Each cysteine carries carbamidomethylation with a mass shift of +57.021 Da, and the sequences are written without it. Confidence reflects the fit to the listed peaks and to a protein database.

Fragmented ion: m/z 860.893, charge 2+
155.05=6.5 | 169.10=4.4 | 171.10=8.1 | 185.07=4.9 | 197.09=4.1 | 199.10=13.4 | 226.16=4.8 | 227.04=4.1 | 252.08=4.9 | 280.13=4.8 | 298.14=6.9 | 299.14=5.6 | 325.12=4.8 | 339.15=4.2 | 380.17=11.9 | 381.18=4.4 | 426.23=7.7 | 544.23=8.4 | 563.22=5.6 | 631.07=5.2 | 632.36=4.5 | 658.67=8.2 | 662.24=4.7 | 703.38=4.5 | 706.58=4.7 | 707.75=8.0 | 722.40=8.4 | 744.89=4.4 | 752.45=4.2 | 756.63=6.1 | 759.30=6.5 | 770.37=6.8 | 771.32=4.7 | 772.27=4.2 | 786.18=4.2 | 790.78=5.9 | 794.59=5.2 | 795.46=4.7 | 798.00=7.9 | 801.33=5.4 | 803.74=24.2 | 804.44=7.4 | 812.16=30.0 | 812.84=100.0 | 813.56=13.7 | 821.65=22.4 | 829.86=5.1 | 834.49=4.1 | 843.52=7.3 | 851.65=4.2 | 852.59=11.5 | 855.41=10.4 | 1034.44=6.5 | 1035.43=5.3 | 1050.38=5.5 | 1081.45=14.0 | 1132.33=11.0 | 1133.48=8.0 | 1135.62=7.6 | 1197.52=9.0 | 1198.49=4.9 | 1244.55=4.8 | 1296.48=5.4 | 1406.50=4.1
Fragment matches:
155.05 → y1
380.17 → y3
1132.33 → y9
199.10 → b2
298.14 → b3
426.23 → b4
804.44 → b7
563.22 → y5-H3PO4
1034.44 → y9-H3PO4
1197.52 → y10-H3PO4
1406.50 → y11-NH3
280.13 → b3-H2O
171.10 → a2
812.16 → precursor-H3PO4++
1035.43 → y9-H3PO4 M+1
1133.48 → y9 M+1
1198.49 → y10-H3PO4 M+1
Sequence: TPVQYSQQQNS(+79.97)PQK(+8.01)
Match confidence: confident, 99%
Molecular formula: C63[13C]6H110N19[15N]2O28P | Explained intensity: 27% | Backbone bonds with an ion: 7 of 13 | Organism: Homo sapiens | Observed mass: 1719.771 Da | Residues the ladder does not order: T1-P2, S6-Q7, Q8-S11, P12-Q13

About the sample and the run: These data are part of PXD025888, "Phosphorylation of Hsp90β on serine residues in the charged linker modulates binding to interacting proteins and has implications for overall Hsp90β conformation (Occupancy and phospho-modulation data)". The biological material was derived from Homo sapiens. MS/MS acquired on Orbitrap Fusion. The fragment scans are low resolution (about ±0.5 m/z).